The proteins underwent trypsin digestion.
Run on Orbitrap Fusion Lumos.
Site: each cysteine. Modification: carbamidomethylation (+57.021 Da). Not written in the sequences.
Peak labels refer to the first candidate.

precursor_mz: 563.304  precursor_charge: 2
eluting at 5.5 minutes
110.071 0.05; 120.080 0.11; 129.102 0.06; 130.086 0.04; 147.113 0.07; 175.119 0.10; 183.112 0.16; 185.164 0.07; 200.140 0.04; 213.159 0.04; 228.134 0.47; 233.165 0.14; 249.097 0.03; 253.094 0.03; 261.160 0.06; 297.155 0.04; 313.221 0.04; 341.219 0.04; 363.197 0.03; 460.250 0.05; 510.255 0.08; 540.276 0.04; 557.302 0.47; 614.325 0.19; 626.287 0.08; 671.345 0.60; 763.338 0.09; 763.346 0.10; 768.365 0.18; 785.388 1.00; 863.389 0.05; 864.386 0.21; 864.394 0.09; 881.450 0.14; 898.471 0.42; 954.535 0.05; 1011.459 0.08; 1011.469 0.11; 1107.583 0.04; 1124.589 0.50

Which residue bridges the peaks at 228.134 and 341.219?
The gap comes to 113.085. The residue that fits is leucine or isoleucine (L/I), residue mass 113.084.

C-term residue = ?
Arginine (R).

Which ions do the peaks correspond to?
y1 +R = 175.119, y3 +ST = 363.197, y4 +P = 460.250, y5 +P = 557.302, y6 +G = 614.325, y7 +G = 671.345, y8 +N = 785.388, y9 +L = 898.471, b3 +GAV = 228.134, b4 +L = 341.219, y5-NH3 = 540.276, y8-NH3 = 768.365, y9-NH3 = 881.450, a3 = 200.140, a4 = 313.221, internal VL-CO = 185.164, internal VL = 213.159

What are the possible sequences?
1. GAVLNGGPPSTR 0.99

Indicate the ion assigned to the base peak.
Ion y8 is the peak at m/z 785.388: the last 8 residues (NGGPPSTR), charge 1+.

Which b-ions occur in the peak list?
b3 and b4.

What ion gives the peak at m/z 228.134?
The m/z 228.134 peak is b3, meaning the first 3 residues (GAV), charge 1+.

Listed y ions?
y1, y3, y4, y5, y6, y7, y8 and y9.